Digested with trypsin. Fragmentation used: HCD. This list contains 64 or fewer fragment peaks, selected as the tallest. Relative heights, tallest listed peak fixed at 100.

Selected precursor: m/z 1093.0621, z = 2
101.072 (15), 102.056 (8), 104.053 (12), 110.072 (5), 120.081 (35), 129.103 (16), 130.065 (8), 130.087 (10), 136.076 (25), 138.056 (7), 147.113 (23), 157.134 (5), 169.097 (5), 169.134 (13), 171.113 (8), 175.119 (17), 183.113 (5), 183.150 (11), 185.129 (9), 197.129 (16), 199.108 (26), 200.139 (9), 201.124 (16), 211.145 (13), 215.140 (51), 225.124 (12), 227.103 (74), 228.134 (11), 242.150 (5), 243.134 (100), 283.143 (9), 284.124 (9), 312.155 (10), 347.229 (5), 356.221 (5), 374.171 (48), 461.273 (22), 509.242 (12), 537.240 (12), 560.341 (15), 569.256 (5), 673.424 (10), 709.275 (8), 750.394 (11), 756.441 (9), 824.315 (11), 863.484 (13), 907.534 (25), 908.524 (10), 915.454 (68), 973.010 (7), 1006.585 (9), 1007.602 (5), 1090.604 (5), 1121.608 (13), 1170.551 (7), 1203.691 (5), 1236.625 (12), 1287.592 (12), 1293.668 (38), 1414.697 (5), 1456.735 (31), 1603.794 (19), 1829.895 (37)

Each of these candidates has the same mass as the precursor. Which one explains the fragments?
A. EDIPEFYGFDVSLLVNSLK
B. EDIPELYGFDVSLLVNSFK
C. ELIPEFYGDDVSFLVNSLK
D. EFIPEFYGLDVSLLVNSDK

C; ELIPEFYGDDVSFLVNSLK. Count of matched b and y ions: 5 for A, 4 for B, 14 for C and 1 for D.

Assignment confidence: 99%
Identified fragments: a1 (102.056) | immonium F (120.081) | y1-18 (129.103) | y1-17 (130.087) | immonium Y (136.076) | y1 (147.113) | internal SL-18 (183.113) | internal IP-28 (183.150) | internal PE-28 (199.108) | internal SL (201.124) | internal IP (211.145) | a2 (215.140) | b2-18 (225.124) | internal PE (227.103) | b2 (243.134) | y3 (347.229) | b3 (356.221) | internal PEF (374.171) | y4 (461.273) | y5 (560.341) | y6 (673.424) | y8 (907.534) | y16^2 (915.454) | y9 (1006.585) | y12 (1293.668) | y13 (1456.735) | y14 (1603.794) | y16 (1829.895)